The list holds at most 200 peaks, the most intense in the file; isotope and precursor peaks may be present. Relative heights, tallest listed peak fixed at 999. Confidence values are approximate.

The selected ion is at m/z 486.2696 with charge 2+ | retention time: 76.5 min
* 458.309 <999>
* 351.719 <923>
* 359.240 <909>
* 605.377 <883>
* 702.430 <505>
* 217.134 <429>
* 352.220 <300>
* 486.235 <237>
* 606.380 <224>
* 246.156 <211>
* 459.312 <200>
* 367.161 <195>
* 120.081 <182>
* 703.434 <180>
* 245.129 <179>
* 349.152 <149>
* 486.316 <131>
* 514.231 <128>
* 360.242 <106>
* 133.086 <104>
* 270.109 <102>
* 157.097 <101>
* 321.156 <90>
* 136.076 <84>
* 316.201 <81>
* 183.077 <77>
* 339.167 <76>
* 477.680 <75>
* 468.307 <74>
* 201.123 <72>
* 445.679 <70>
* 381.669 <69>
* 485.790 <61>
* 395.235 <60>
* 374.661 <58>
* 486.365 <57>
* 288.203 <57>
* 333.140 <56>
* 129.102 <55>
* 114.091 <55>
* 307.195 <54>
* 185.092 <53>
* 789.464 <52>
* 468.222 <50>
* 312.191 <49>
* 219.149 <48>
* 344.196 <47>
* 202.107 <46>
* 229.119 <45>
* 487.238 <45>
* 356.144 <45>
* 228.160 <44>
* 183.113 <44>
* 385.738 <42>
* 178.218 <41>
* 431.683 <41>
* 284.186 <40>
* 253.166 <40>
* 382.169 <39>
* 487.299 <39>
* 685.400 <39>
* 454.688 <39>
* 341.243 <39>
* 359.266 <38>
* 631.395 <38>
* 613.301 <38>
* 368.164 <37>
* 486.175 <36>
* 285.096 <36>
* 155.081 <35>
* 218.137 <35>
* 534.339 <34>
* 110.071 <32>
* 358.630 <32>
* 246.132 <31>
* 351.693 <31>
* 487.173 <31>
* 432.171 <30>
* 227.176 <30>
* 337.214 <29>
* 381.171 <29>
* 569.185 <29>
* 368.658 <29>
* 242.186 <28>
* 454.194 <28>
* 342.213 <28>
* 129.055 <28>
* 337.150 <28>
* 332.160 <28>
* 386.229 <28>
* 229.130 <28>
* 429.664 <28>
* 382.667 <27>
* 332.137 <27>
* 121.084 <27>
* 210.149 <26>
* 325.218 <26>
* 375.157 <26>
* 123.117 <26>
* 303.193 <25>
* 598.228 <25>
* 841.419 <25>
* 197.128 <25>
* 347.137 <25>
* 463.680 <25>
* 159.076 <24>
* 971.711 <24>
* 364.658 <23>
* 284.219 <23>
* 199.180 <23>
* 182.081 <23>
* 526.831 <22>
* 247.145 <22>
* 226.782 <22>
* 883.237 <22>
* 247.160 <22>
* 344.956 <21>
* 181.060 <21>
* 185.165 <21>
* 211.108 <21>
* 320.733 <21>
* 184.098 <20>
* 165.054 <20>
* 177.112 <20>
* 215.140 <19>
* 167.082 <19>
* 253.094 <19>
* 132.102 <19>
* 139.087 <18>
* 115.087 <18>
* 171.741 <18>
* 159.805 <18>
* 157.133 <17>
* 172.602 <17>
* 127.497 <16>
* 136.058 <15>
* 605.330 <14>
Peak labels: {"246.156": "y2", "359.240": "y3", "458.309": "y4", "605.377": "y5", "303.193": "y5^2", "702.430": "y6", "351.719": "y6^2", "789.464": "y7", "395.235": "y7^2", "183.077": "b2", "270.109": "b3", "367.161": "b4", "514.231": "b5", "613.301": "b6", "229.130": "y2-17", "342.213": "y3-17", "685.400": "y6-17", "386.229": "y7-18^2", "349.152": "b4-18", "155.081": "a2", "339.167": "a4", "486.235": "a5", "157.097": "int. SP-28", "159.076": "int. AS", "167.082": "int. SP-18", "185.092": "int. SP", "217.134": "int. PF-28", "219.149": "int. FV-28", "245.129": "int. PF", "247.145": "int. FV", "332.160": "int. SPF", "344.196": "int. PFV", "120.081": "immonium F", "121.084": "immonium F iso1", "218.137": "int. PF-28 iso1", "246.132": "int. PF iso1", "247.160": "y2 iso1", "352.220": "y6^2 iso1", "360.242": "y3 iso1", "368.164": "b4 iso1", "459.312": "y4 iso1", "606.380": "y5 iso1", "703.434": "y6 iso1"}
Peptide call: (pyro)-QASPFVLRA
Probability: 0.99
Elemental formula: C45H70N12O12
Mass error: +1.1 ppm
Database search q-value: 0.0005
Species: Homo sapiens
Observed mass: 970.525 Da

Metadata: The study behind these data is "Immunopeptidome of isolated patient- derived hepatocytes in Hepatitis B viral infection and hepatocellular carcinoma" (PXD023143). The sample under study is from Homo sapiens. Recorded for this sample: extract: HLA-I bound peptides (immunoprecipitation). The peptides were not produced by a protease digestion step. The spectra come from Orbitrap Fusion Lumos, and fragmentation was by HCD.